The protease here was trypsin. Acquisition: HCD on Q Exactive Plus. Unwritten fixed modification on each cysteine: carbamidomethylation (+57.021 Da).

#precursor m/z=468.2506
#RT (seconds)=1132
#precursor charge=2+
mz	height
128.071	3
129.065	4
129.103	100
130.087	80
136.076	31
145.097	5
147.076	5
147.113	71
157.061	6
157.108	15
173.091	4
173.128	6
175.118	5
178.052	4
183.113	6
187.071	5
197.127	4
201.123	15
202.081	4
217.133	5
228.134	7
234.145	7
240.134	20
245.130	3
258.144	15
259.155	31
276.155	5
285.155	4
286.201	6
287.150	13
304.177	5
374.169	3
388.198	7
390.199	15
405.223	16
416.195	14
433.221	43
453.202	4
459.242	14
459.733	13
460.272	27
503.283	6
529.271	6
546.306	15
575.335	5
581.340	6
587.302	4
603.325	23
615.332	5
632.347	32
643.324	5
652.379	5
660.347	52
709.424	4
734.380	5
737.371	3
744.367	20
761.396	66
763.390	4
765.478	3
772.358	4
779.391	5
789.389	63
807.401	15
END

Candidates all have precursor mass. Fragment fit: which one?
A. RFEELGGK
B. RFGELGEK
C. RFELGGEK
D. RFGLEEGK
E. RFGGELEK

C; RFELGGEK. How many b and y ions does each candidate match? 7 for A, 8 for B, 11 for C, 6 for D and 7 for E.

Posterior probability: 0.99
Labelled peaks: 129.103 (y1-H2O); 130.087 (y1-NH3); 147.113 (y1); 187.071 (GE internal); 228.134 (LGG internal); 258.144 (y2-H2O); 276.155 (y2); 287.150 (b2-NH3); 304.177 (b2); 390.199 (y4); 405.223 (a3); 416.195 (b3-NH3); 433.221 (b3); 459.242 (p-H2O 2+); 459.733 (p-NH3 2+); 503.283 (y5); 546.306 (b4); 603.325 (b5); 643.324 (b6-NH3); 660.347 (b6); 761.396 (a7); 772.358 (b7-NH3); 779.391 (y7); 789.389 (b7)